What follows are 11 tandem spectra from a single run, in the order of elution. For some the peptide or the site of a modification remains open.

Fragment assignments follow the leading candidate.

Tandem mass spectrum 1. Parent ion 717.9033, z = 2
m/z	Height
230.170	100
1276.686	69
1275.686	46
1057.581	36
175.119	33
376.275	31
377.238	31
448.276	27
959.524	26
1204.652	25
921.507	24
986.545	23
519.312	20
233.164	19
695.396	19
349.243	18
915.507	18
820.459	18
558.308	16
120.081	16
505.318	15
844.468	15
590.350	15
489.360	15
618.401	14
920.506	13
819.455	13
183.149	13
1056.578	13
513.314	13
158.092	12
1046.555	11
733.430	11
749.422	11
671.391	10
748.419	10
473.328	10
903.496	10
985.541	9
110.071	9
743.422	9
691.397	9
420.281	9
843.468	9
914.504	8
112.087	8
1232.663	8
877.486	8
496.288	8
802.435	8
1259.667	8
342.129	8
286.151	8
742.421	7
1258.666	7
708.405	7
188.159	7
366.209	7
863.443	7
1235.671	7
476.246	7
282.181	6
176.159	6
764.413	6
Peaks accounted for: 376.275 = y(1) | 505.318 = y(2) | 764.413 = y(4) | 558.308 = b(4) | 671.391 = b(5) | 802.435 = b(6) | 230.170 = cleaved tag
Hits:
* [TMT6plex]-GAAELMQQ[Deamidated]K[TMT6plex] [medium]
Measured neutral mass: 1433.792 Da

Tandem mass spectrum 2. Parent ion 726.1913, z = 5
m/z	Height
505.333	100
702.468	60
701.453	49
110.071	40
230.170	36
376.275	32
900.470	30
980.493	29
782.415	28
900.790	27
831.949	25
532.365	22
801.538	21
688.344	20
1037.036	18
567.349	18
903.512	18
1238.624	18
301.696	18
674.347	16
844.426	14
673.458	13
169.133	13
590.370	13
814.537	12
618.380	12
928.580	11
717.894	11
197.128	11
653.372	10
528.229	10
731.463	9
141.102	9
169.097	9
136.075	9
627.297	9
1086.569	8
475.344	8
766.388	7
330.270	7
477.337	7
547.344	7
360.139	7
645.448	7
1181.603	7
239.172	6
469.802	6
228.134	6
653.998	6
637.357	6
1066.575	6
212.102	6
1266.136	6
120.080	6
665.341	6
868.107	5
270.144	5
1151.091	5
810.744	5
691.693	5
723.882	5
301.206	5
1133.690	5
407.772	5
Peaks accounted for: 376.275 = y(1) | 590.370 = y(3) | 1133.690 = y(6) | 567.349 = y(6)(2+) | 653.372 = y(8)(2+) | 717.894 = y(9)(2+) | 782.415 = y(10)(2+) | 831.949 = y(11)(2+) | 900.470 = y(12)(2+) | 980.493 = y(13)(2+) | 653.998 = y(13)(3+) | 1037.036 = y(14)(2+) | 691.693 = y(14)(3+) | 1086.569 = y(15)(2+) | 1151.091 = y(16)(2+) | 810.744 = y(17)(3+) | 1266.136 = y(18)(2+) | 844.426 = y(18)(3+) | 868.107 = y(19)(3+) | 505.333 = b(2) | 301.696 = b(3)(2+) | 701.453 = b(4) | 814.537 = b(5) | 407.772 = b(5)(2+) | 928.580 = b(6) | 1181.603 = b(19)-NH3(2+) | 1238.624 = b(20)-H2O(2+) | 330.270 = a(1) | 477.337 = a(2) | 673.458 = a(4) | 141.102 = internal PA-CO | 169.097 = internal PA | 169.133 = internal PV-CO | 197.128 = internal PV | 212.102 = internal NP | 228.134 = internal LN | 270.144 = internal PAT | 360.139 = internal TEE | 528.229 = internal PATEE | 627.297 = internal PATEEV | 110.071 = Imm-H | 120.080 = Imm-F | 230.170 = cleaved tag
Hits:
* K[TMT6plex]FPVLNPATEEVIC[Carbamidomethyl]HVEEGDK[TMT6plex]ADVDK[TMT6plex] [high]
Formula: C152[13C]12H263N36[15N]3O50S; Measured neutral mass: 3625.920 Da

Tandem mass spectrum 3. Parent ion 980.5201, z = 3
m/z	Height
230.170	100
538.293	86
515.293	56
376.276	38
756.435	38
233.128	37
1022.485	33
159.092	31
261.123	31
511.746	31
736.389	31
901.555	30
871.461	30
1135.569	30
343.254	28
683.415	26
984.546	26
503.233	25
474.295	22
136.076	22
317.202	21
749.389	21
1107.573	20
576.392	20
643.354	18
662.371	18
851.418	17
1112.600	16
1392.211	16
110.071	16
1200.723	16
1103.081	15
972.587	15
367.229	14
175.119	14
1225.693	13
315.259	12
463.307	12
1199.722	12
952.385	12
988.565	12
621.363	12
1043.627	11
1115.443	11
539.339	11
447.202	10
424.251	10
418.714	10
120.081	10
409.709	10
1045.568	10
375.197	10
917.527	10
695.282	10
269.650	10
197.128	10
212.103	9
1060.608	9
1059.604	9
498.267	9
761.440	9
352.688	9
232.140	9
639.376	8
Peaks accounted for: 376.276 = y(1) | 539.339 = y(2) | 683.415 = y(7)(2+) | 343.254 = b(1) | 474.295 = b(2) | 621.363 = b(3) | 736.389 = b(4) | 851.418 = b(5) | 1135.569 = b(16)-H2O(2+) | 315.259 = a(1) | 120.081 = Imm-F | 136.076 = Imm-Y | 230.170 = cleaved tag
Hits:
* [TMT6plex]-LMFN[Deamidated]DFLSSSSDK[TMT6plex]QNNLYK[TMT6plex] [high]
Formula: C123[13C]12H210N27[15N]3O40S; Measured neutral mass: 2938.538 Da

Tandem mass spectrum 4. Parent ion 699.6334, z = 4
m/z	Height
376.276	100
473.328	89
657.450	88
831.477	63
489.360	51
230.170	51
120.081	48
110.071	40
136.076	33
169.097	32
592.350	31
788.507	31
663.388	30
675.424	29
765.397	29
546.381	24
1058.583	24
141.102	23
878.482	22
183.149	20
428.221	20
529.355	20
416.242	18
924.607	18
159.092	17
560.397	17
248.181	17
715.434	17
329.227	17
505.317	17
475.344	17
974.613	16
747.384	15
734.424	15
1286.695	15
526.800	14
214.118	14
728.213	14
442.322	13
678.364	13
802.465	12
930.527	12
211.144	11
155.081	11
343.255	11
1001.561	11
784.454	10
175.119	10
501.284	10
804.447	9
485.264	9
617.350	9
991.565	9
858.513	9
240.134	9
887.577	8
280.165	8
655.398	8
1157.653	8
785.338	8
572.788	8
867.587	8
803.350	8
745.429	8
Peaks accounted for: 376.276 = y(1) | 489.360 = y(2) | 617.350 = b(8)(2+) | 804.447 = b(11)(2+) | 120.081 = Imm-F | 136.076 = Imm-Y | 230.170 = cleaved tag
Hits:
* RFNVDK[TMT6plex]PFIFNTFQC[Carbamidomethyl]YLK[TMT6plex] [low]
Measured neutral mass: 2794.504 Da

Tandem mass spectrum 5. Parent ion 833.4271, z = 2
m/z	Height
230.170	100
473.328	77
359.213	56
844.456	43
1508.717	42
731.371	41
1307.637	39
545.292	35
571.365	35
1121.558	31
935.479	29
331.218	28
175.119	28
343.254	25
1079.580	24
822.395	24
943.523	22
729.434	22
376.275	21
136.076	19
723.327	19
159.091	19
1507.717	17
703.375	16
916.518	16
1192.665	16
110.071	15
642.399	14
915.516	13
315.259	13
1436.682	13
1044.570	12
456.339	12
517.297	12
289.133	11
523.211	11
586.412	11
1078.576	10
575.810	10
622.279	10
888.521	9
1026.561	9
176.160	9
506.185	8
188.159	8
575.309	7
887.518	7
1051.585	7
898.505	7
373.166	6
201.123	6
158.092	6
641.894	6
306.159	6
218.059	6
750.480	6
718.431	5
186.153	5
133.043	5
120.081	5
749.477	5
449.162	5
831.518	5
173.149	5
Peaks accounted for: 175.119 = y(1) | 306.159 = y(2) | 523.211 = y(4) | 622.279 = y(5) | 723.327 = y(6) | 822.395 = y(7) | 935.479 = y(8) | 1121.558 = y(9) | 1307.637 = y(10) | 359.213 = b(1) | 545.292 = b(2) | 731.371 = b(3) | 844.456 = b(4) | 943.523 = b(5) | 1044.570 = b(6) | 158.092 = y(1)-NH3 | 289.133 = y(2)-NH3 | 449.162 = y(3)-NH3 | 506.185 = y(4)-NH3 | 1026.561 = b(6)-H2O | 331.218 = a(1) | 517.297 = a(2) | 703.375 = a(3) | 201.123 = internal VT | 218.059 = internal GC[Carbamidomethyl] | 373.166 = internal WW | 133.043 = Imm-C(cam) | 159.091 = Imm-W | 230.170 = cleaved tag
Hits:
* [TMT6plex]-EWWLVTVGC[Carbamidomethyl]MR [high]
Formula: C73[13C]4H117N18[15N]O18S2; Measured neutral mass: 1664.840 Da

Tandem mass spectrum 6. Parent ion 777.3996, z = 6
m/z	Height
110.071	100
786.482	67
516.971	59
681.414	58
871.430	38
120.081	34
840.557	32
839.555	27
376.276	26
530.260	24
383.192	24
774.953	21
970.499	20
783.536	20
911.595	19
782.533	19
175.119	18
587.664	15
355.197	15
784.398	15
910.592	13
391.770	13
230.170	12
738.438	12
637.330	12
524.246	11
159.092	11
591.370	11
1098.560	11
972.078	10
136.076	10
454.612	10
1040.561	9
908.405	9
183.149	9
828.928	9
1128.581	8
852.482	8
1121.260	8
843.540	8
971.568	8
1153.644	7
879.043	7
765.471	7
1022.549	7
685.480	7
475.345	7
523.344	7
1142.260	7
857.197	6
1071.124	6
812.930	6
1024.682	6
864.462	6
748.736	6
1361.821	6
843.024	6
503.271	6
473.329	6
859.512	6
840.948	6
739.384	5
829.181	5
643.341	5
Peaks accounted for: 175.119 = y(1) | 524.246 = y(4) | 637.330 = y(5) | 784.398 = y(6) | 871.430 = y(7) | 970.499 = y(8) | 1098.560 = y(9) | 774.953 = b(9)(2+) | 516.971 = b(9)(3+) | 587.664 = b(11)(3+) | 110.071 = Imm-H | 120.081 = Imm-F | 159.092 = Imm-W | 230.170 = cleaved tag
Hits:
* [TMT6plex]-RNPQTHLK[TMT6plex]DPDM[Oxidation]VWDFWSLRPESLHQVSFLFSDR at M+1 [low]
* [TMT6plex]-RN[Deamidated]PQTHLK[TMT6plex]DPDM[Oxidation]VWDFWSLRPESLHQVSFLFSDR [very low]
* [TMT6plex]-RNPQTHLK[TMT6plex]DPDM[Oxidation]VWDFWSLRPESLHQ[Deamidated]VSFLFSDR [very low]
* [TMT6plex]-RNPQ[Deamidated]THLK[TMT6plex]DPDM[Oxidation]VWDFWSLRPESLHQVSFLFSDR [very low]
Deamidation and a 13C precursor both add about 1 Da.
Measured neutral mass: 4658.354 Da (M+1 peak)

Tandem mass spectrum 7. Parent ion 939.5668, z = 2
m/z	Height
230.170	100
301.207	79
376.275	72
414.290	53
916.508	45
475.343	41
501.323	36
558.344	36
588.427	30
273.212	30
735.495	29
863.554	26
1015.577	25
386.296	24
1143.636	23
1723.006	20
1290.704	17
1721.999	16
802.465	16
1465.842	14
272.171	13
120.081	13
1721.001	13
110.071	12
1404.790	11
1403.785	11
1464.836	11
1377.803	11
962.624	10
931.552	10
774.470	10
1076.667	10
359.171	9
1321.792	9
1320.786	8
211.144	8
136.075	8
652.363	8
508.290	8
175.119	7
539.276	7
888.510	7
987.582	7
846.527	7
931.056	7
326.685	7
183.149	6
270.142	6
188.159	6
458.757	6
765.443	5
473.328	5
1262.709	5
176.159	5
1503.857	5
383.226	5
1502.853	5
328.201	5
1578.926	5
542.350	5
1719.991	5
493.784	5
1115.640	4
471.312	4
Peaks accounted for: 376.275 = y(1) | 475.343 = y(2) | 588.427 = y(3) | 735.495 = y(4) | 863.554 = y(5) | 962.624 = y(6) | 1076.667 = y(7) | 1320.786 = y(9) | 1377.803 = y(10) | 1464.836 = y(11) | 301.207 = b(1) | 414.290 = b(2) | 501.323 = b(3) | 558.344 = b(4) | 802.465 = b(6) | 916.508 = b(7) | 1015.577 = b(8) | 1143.636 = b(9) | 1290.704 = b(10) | 1403.785 = b(11) | 1502.853 = b(12) | 846.527 = y(5)-NH3 | 273.212 = a(1) | 386.296 = a(2) | 473.328 = a(3) | 774.470 = a(6) | 888.510 = a(7) | 987.582 = a(8) | 1115.640 = a(9) | 1262.709 = a(10) | 931.056 = p-NH3(2+) | 359.171 = internal PFN | 120.081 = Imm-F | 230.170 = cleaved tag | 931.552 = p-NH3(2+) isotope | 1321.792 = y(9) isotope | 1404.790 = b(11) isotope | 1465.842 = y(11) isotope | 1503.857 = b(12) isotope
Hits:
* [TMT6plex]-AISGPFNVQFLVK[TMT6plex] [high]
Formula: C84[13C]8H146N18[15N]2O21; Measured neutral mass: 1877.119 Da

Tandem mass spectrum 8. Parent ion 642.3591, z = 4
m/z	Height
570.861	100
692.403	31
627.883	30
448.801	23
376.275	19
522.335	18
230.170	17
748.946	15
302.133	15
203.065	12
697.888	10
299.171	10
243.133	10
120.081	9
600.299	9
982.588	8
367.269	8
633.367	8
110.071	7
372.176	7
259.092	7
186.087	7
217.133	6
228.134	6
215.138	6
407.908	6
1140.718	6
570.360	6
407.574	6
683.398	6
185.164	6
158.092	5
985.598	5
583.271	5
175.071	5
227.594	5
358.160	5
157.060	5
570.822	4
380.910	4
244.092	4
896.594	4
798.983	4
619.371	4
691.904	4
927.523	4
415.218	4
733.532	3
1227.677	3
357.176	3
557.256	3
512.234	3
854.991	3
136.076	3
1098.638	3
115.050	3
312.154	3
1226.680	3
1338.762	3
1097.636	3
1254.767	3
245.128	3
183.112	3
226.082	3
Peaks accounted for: 376.275 = y(1) | 733.532 = y(2) | 367.269 = y(2)(2+) | 896.594 = y(3) | 448.801 = y(3)(2+) | 522.335 = y(4)(2+) | 1140.718 = y(5) | 570.861 = y(5)(2+) | 380.910 = y(5)(3+) | 1254.767 = y(6) | 627.883 = y(6)(2+) | 692.403 = y(7)(2+) | 748.946 = y(8)(2+) | 927.523 = y(11)(2+) | 203.065 = b(2) | 302.133 = b(3) | 415.218 = b(4) | 600.299 = b(6) | 619.371 = y(6)-NH3(2+) | 683.398 = y(7)-H2O(2+) | 512.234 = b(5)-NH3 | 583.271 = b(6)-NH3 | 175.071 = a(2) | 158.092 = internal NA-CO | 186.087 = internal NA | 215.138 = internal LE-CO | 217.133 = internal PF-CO | 226.082 = internal EN-H2O | 228.134 = internal LN | 243.133 = internal LE | 244.092 = internal EN | 245.128 = internal PF | 259.092 = internal EE | 299.171 = internal LNA | 357.176 = internal IEN | 358.160 = internal EEV | 372.176 = internal LEE | 120.081 = Imm-F | 136.076 = Imm-Y | 230.170 = cleaved tag
Hits:
* SDVLNALEEVIENPFYK[TMT6plex]K[TMT6plex] [high]
Formula: C112[13C]8H190N24[15N]2O35; Measured neutral mass: 2565.407 Da

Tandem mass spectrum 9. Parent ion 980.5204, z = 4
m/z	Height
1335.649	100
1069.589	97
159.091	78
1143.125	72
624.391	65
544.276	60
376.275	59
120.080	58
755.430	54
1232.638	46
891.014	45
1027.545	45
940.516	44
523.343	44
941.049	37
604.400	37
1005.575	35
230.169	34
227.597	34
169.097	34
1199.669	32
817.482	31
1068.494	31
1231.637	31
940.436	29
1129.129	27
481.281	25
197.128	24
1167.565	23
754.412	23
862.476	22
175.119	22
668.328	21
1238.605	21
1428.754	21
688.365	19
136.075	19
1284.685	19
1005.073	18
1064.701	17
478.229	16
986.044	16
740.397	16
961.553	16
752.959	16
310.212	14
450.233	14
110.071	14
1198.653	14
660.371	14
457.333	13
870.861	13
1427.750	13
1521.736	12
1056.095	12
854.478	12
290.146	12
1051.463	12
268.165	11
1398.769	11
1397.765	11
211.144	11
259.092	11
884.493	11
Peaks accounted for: 175.119 = y(1) | 290.146 = y(2) | 940.436 = y(8) | 1068.494 = y(9) | 1167.565 = y(10) | 1238.605 = y(11) | 1335.649 = y(12) | 668.328 = y(12)(2+) | 1521.736 = y(13) | 457.333 = b(2) | 604.400 = b(3) | 961.553 = b(6) | 481.281 = b(6)(2+) | 752.959 = b(9)(2+) | 817.482 = b(10)(2+) | 891.014 = b(11)(2+) | 1005.073 = b(13)(2+) | 1069.589 = b(14)(2+) | 1143.125 = b(15)(2+) | 1199.669 = b(16)(2+) | 1051.463 = y(9)-NH3 | 169.097 = internal PA | 259.092 = internal EE | 268.165 = internal PAV | 120.080 = Imm-F | 136.075 = Imm-Y | 159.091 = Imm-W | 230.169 = cleaved tag | 1005.575 = b(13)(2+) isotope
Hits:
* [TMT6plex]-KVFIEDVSK[TMT6plex]EFVEEFIWPAVQSSALYEDR [fairly high]
* K[TMT6plex]VFIEDVSK[TMT6plex]EFVEEFIWPAVQSSALYEDR [very low]
Same sequence; the site is what is uncertain.
Formula: C177[13C]8H278N38[15N]2O53; Measured neutral mass: 3918.052 Da

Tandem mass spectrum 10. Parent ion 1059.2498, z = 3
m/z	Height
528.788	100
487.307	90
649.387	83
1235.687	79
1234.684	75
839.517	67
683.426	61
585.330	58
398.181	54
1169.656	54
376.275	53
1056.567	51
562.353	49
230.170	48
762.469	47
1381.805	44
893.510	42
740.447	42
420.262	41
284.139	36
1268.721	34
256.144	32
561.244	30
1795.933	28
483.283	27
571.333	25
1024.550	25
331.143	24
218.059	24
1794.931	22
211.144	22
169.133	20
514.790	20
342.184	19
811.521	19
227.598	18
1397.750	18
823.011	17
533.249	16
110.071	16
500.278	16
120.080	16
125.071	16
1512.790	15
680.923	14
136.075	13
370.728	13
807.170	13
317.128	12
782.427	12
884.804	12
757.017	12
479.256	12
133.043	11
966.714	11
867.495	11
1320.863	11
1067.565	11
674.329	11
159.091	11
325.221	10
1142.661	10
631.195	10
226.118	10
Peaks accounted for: 376.275 = y(1) | 562.353 = y(2) | 649.387 = y(3) | 762.469 = y(4) | 893.510 = y(5) | 1024.550 = y(6) | 1234.684 = y(8) | 1397.750 = y(9) | 1794.931 = y(12) | 487.307 = b(2) | 683.426 = b(4) | 740.447 = b(5) | 370.728 = b(5)(2+) | 839.517 = b(6) | 420.262 = b(6)(2+) | 500.278 = b(7)(2+) | 1056.567 = b(8) | 528.788 = b(8)(2+) | 1169.656 = b(9) | 585.330 = b(9)(2+) | 1268.721 = b(10) | 1381.805 = b(11) | 811.521 = a(6) | 211.144 = internal IP | 218.059 = internal C[Carbamidomethyl]G | 256.144 = internal PW-CO | 284.139 = internal PW | 317.128 = internal GVC[Carbamidomethyl] | 331.143 = internal C[Carbamidomethyl]GI | 342.184 = internal PLM | 398.181 = internal PWN | 561.244 = internal PWNY | 133.043 = Imm-C(cam) | 136.075 = Imm-Y | 159.091 = Imm-W | 230.170 = cleaved tag | 1235.687 = y(8) isotope | 1795.933 = y(12) isotope
Hits:
* K[TMT6plex]EPVGVC[Carbamidomethyl]GIVIPWNYPLMMLSWK[TMT6plex] [high]
Formula: C144[13C]8H237N31[15N]2O34S3; Measured neutral mass: 3174.728 Da

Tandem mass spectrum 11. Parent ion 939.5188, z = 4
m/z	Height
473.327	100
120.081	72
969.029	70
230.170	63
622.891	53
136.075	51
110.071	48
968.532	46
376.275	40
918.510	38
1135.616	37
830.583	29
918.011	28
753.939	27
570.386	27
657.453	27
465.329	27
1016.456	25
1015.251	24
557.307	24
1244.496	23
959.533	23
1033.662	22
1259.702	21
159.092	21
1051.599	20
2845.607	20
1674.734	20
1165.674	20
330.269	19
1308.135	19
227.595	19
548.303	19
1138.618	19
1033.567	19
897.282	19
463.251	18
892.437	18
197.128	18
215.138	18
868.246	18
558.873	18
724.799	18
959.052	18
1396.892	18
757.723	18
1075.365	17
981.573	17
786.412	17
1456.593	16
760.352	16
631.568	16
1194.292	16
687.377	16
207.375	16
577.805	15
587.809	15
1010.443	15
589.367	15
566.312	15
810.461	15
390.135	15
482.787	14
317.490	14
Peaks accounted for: 376.275 = y(1) | 473.327 = y(2) | 830.583 = y(3) | 465.329 = y(4)(2+) | 622.891 = y(6)(2+) | 753.939 = y(8)(2+) | 918.011 = y(11)(2+) | 968.532 = y(12)(2+) | 959.533 = b(7) | 566.312 = b(9)(2+) | 687.377 = b(11)(2+) | 557.307 = b(9)-H2O(2+) | 120.081 = Imm-F | 136.075 = Imm-Y | 159.092 = Imm-W | 230.170 = cleaved tag | 918.510 = y(11)(2+) isotope | 969.029 = y(12)(2+) isotope
Hits:
* NGSTLK[TMT6plex]ETAIELGYLTAEQFDEWVK[TMT6plex]PK[TMT6plex] [fairly high]
Formula: C163[13C]12H275N36[15N]3O51; Measured neutral mass: 3754.046 Da

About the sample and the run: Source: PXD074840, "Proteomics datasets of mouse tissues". Source species: Mus musculus. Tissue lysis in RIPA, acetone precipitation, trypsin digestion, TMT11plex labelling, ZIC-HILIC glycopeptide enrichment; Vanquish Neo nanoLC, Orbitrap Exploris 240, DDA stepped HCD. Sample details: strain: C57BL/6N; sex: male and female mixed in TMT set. Peptides were generated by digestion with trypsin. Instrument and fragmentation method: Orbitrap Exploris 240, HCD.